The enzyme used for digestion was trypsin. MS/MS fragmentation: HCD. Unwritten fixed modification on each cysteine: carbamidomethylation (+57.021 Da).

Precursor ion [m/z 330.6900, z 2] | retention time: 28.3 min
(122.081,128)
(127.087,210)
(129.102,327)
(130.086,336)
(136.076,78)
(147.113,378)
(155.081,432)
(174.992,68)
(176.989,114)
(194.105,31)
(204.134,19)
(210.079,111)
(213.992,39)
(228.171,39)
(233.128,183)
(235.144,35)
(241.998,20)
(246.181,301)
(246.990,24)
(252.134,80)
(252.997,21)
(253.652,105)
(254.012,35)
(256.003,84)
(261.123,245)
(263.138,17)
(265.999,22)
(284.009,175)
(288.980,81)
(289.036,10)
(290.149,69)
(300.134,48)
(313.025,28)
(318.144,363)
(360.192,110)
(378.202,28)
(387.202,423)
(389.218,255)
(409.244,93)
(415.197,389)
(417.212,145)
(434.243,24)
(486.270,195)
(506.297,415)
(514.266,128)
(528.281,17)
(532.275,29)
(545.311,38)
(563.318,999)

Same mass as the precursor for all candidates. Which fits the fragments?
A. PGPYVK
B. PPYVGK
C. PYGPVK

(A)
Matched ions (b and y): 10 for A, 4 for B and 7 for C.

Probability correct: 98%
Peak identities: 127.087 a(2), 129.102 y(1)-H2O, 130.086 y(1)-NH3, 136.076 Imm-Y, 147.113 y(1), 155.081 b(2), 228.171 y(2)-H2O, 233.128 int. PY-CO, 235.144 int. YV-CO, 246.181 y(2), 252.134 b(3), 253.652 y(4) 2+, 261.123 int. PY, 263.138 int. YV, 318.144 int. GPY, 360.192 int. PYV, 387.202 a(4), 409.244 y(3), 415.197 b(4), 417.212 int. GPYV, 486.270 a(5), 506.297 y(4), 514.266 b(5), 563.318 y(5)